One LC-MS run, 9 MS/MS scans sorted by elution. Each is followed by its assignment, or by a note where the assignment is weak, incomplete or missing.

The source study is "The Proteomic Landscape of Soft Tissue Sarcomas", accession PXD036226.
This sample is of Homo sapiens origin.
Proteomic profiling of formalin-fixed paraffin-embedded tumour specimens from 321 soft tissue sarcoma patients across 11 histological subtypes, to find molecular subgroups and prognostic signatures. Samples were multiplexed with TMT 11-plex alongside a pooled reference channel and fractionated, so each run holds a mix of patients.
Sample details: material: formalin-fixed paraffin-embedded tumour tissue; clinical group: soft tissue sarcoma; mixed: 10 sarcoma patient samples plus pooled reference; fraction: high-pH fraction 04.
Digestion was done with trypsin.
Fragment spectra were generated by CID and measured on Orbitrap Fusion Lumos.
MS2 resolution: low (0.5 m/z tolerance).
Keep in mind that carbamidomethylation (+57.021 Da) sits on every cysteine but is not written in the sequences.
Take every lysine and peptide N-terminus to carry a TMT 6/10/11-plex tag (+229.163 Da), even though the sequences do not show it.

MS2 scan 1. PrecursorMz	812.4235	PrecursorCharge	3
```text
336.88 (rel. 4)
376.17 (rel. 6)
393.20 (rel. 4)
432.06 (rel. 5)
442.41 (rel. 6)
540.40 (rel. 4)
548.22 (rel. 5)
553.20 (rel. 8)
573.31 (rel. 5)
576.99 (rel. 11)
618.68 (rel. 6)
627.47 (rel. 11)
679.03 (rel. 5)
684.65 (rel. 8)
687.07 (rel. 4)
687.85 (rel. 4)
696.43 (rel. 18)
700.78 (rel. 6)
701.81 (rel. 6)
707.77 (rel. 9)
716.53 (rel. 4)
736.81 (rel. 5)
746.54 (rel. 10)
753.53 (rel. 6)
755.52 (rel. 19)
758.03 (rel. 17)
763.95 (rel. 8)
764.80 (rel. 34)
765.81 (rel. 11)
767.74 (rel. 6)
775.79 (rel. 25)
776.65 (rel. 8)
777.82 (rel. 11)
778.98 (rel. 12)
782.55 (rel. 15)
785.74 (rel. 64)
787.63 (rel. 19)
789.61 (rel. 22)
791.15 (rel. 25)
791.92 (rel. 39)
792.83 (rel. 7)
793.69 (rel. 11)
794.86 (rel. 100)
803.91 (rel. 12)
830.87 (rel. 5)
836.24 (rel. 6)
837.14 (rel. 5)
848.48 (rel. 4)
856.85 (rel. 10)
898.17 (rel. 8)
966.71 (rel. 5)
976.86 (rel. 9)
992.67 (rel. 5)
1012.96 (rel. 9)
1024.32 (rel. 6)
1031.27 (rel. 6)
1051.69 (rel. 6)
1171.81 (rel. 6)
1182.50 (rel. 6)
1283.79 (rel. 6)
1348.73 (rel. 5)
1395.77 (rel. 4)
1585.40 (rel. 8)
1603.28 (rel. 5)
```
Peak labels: nothing assigned
Putative peptide: unknown

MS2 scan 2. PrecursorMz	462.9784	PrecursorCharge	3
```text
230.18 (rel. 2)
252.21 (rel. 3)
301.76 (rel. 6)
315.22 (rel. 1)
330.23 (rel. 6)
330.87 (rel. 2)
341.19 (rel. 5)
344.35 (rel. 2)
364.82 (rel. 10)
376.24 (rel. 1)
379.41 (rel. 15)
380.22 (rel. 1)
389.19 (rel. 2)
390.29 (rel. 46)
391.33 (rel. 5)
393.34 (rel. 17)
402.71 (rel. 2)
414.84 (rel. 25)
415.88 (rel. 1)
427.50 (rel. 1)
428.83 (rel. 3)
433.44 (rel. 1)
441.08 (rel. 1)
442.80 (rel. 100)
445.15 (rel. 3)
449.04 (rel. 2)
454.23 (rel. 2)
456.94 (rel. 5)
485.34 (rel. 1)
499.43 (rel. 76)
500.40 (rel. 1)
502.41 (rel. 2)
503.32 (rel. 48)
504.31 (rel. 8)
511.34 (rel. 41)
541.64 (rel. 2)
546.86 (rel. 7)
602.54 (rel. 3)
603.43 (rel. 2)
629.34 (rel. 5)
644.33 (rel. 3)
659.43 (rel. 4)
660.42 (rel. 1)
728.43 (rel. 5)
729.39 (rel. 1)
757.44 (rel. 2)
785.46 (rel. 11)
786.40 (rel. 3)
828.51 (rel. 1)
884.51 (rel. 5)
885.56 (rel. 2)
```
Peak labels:
y(3) 602.54
y(3)^2+ 301.76
y(4) 659.43
y(4)^2+ 330.23
b(6) 728.43
b(6)^2+ 364.82
b(7) 785.46
b(7)^2+ 393.34
y(4) iso1 660.42
b(6) iso1 729.39
b(7) iso1 786.40
Putative peptide: TGVAIGGIIK
Estimated confidence: fairly confident
Elemental formula: C58[13C]8H117N13[15N]2O16
Protein: Unconventional myosin-VIIb (MYO7B, Q6PIF6)
Taxon: Homo sapiens

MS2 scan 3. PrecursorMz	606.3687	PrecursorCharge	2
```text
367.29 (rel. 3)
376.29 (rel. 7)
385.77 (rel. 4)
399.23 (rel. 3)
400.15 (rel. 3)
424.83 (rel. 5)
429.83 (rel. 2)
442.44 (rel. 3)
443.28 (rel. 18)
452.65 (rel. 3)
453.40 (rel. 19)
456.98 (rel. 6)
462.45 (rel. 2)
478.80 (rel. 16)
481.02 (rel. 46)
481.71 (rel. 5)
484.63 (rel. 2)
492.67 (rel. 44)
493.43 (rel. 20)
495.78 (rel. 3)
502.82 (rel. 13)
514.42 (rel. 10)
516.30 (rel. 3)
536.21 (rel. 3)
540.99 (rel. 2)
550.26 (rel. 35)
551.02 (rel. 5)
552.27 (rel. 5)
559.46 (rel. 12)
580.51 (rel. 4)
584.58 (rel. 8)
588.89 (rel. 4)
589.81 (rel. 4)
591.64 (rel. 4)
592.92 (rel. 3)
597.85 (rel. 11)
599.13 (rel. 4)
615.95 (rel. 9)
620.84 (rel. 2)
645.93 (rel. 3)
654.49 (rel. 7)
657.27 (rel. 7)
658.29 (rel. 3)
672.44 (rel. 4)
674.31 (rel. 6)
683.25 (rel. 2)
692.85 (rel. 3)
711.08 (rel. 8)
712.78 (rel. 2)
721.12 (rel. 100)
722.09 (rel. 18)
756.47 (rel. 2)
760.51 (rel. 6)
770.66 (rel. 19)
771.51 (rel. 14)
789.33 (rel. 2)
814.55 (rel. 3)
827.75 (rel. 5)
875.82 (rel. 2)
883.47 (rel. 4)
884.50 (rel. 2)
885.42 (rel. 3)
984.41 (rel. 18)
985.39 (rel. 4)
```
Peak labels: nothing assigned
Putative peptide: no peptide assigned

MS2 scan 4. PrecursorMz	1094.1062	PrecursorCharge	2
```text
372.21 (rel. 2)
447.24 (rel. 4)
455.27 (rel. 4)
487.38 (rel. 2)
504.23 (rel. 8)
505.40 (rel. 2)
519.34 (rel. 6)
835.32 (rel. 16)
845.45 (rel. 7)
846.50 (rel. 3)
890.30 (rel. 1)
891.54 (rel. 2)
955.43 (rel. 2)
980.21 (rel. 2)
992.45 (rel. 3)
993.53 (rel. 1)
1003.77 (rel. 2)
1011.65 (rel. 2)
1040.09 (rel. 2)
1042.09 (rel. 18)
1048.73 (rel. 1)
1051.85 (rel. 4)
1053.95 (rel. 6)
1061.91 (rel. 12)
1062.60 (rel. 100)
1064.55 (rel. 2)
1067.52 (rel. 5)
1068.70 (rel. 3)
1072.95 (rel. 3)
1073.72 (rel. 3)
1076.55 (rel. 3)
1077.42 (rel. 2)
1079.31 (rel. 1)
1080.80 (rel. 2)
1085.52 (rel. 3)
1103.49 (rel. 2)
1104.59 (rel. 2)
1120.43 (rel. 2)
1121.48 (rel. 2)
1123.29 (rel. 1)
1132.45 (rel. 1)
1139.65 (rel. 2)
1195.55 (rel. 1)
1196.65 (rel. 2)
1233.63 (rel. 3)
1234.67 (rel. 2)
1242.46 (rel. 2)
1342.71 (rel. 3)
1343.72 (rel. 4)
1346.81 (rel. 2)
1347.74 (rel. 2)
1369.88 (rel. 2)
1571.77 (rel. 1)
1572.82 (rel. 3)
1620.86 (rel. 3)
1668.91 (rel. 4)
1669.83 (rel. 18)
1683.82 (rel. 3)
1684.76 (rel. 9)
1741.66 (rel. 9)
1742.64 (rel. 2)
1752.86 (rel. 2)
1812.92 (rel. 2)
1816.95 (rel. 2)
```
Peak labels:
y(2) 504.23
y(5) 845.45
y(6) 992.45
y(8) 1233.63
y(12) 1668.91
y(12)^2+ 835.32
b(2) 372.21
b(3) 519.34
b(8) 1067.52
b(9) 1195.55
b(10) 1342.71
b(13) 1683.82
y(2) iso1 505.40
y(5) iso1 846.50
y(6) iso1 993.53
b(8) iso1 1068.70
y(8) iso1 1234.67
Putative peptide: AAM(ox)PPQIIQFPEDQK
Estimated confidence: confident
Elemental formula: C93[13C]8H161N21[15N]2O28S
Protein: Myosin light chain kinase, smooth muscle (MYLK, Q15746)
Taxon: Homo sapiens

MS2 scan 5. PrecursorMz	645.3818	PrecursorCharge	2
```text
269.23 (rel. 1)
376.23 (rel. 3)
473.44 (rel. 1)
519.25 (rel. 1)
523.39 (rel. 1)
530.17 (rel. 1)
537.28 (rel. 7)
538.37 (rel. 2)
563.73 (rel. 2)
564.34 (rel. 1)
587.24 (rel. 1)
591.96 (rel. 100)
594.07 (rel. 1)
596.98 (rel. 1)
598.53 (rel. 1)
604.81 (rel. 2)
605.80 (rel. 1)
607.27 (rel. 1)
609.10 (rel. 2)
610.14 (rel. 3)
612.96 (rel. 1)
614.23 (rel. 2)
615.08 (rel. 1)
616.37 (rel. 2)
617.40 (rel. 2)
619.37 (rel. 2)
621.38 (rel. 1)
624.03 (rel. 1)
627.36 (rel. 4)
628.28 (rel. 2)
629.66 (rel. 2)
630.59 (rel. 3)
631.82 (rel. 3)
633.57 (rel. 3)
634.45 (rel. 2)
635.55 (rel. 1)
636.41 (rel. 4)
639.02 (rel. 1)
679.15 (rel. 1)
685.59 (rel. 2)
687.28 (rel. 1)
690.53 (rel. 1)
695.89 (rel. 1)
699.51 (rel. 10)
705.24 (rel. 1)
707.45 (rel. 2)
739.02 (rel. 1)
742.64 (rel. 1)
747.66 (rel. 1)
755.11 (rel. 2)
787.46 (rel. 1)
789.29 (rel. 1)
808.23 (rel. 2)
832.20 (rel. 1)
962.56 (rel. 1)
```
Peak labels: nothing assigned
Putative peptide: no confident match

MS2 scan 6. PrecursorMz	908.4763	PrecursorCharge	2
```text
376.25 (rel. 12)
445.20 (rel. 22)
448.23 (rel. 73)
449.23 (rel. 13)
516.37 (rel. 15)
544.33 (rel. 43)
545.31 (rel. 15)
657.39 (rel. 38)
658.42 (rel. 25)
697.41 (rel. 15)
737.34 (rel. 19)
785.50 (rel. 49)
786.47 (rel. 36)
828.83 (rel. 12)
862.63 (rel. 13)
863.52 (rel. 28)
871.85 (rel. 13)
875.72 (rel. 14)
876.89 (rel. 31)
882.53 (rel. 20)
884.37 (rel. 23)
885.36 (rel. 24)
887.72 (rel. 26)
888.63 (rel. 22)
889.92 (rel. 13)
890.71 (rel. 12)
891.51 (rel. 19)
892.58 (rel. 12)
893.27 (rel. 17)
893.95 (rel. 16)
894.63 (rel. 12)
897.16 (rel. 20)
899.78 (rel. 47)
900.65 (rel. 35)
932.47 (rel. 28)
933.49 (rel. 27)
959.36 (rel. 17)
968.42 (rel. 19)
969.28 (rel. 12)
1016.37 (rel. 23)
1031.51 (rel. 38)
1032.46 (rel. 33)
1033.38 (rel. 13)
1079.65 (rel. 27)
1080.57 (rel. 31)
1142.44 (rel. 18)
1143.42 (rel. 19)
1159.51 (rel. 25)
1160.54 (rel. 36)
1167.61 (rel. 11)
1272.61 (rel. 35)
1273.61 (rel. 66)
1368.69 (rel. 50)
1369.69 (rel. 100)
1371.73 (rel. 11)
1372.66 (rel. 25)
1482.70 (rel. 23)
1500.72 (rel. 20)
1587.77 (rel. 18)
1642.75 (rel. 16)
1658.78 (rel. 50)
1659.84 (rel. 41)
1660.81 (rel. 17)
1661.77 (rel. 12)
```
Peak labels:
y(3) 448.23
y(6) 737.34
y(7) 884.37
y(8) 1031.51
y(9) 1159.51
y(10) 1272.61
y(11) 1371.73
b(2) 445.20
b(3) 544.33
b(4) 657.39
b(5) 785.50
b(6) 932.47
b(7) 1079.65
b(10) 1368.69
y(12)-NH3 1482.70
a(3) 516.37
prec-H2O^2+ 899.78
y(3) iso1 449.23
b(3) iso1 545.31
Putative peptide: SQVLQFFSSDICR
Estimated confidence: confident
Elemental formula: C77[13C]4H127N20[15N]O24S
Protein: Platelet glycoprotein 4 (CD36, P16671)
Taxon: Homo sapiens

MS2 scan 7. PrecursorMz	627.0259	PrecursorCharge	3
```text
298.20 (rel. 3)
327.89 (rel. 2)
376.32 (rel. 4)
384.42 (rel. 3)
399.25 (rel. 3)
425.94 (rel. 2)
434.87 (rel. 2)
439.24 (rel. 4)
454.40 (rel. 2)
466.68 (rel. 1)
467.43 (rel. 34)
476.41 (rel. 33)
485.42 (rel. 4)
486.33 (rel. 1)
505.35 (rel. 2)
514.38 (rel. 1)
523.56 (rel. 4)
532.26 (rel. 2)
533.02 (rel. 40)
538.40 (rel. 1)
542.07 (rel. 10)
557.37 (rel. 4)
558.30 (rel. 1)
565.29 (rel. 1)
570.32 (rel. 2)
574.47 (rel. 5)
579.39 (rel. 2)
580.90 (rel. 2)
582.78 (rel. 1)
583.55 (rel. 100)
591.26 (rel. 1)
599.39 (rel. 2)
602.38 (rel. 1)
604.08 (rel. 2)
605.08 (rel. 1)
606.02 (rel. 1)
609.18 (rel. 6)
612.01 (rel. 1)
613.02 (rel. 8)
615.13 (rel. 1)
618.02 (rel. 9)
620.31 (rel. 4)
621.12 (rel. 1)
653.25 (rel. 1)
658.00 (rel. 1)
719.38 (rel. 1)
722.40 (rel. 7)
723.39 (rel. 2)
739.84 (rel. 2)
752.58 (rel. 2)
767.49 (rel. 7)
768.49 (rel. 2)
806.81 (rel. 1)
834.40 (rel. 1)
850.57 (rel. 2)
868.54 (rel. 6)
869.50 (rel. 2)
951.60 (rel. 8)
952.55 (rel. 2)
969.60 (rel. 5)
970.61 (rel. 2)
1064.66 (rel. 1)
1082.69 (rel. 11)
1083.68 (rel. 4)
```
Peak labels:
y(1) 376.32
y(2) 505.35
y(3) 620.31
y(8)^2+ 579.39
b(3) 609.18
b(4) 722.40
b(7)^2+ 523.56
b(11)^2+ 752.58
y(3) iso1 621.12
b(4) iso1 723.39
Putative peptide: TDYIPLLDVDEK
Estimated confidence: fairly confident
Elemental formula: C80[13C]8H141N15[15N]2O27
Protein: Microtubule-associated protein 4 (MAP4, P27816)
Taxon: Homo sapiens

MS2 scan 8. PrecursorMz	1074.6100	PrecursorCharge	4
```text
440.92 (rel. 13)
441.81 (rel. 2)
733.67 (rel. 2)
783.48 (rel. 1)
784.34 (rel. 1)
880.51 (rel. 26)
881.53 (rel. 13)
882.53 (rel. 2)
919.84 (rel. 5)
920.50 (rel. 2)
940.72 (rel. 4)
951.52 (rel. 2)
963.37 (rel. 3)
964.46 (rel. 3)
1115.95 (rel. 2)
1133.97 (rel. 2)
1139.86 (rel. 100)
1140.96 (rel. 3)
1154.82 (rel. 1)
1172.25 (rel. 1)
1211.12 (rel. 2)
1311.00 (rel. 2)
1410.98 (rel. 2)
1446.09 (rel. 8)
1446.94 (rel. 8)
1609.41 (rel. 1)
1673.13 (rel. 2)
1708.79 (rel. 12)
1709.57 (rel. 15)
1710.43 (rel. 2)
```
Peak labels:
y(6) 783.48
y(7) 880.51
y(7)^2+ 440.92
b(16)^2+ 919.84
b(17)^2+ 963.37
b(27)^2+ 1446.09
b(33)^2+ 1708.79
y(7) iso1 881.53
Putative peptide: YRLPPGVDPAAVTSALSPEGVLSIQAAPASAQAPPPAAAK
Estimated confidence: fairly confident
Elemental formula: C188[13C]8H318N48[15N]2O57
Protein: Heat shock protein beta-6 (HSPB6, O14558)
Taxon: Homo sapiens

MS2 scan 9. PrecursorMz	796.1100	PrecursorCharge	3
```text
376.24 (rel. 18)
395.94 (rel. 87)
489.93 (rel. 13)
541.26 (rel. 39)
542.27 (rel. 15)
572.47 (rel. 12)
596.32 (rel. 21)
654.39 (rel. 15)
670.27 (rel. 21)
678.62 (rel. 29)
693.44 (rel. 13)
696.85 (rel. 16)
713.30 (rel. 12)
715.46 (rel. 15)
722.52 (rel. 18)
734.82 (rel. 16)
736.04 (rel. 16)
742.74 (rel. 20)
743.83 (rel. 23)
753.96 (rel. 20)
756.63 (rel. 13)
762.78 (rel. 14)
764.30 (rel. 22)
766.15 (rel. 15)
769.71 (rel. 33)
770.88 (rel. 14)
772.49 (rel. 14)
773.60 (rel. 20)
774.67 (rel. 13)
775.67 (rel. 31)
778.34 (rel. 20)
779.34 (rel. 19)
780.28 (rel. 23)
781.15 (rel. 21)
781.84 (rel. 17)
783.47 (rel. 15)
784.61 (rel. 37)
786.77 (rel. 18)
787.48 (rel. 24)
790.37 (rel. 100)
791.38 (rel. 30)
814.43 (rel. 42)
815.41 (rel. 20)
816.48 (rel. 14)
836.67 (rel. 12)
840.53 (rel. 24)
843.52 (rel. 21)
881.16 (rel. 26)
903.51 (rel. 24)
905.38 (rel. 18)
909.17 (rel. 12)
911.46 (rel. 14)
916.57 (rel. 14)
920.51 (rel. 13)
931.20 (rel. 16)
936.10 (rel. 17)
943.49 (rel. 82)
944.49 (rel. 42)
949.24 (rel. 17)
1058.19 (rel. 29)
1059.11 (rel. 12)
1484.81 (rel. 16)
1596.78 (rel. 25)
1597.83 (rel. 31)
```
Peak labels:
y(5) 596.32
y(6) 693.44
y(7)^2+ 395.94
y(8) 903.51
y(13)^2+ 722.52
y(14)^2+ 786.77
y(15)^2+ 836.67
b(4) 715.46
b(5) 814.43
b(6) 943.49
b(10)^2+ 678.62
b(12) 1596.78
b(17)^2+ 1058.19
y(7)-H2O 772.49
b(5) iso1 815.41
Putative peptide: EIWGVEPSDLQIPPPNIPR
Estimated confidence: fairly confident
Elemental formula: C107[13C]4H173N26[15N]O31
Protein: Glycogen phosphorylase, brain form (PYGB, P11216)
Taxon: Homo sapiens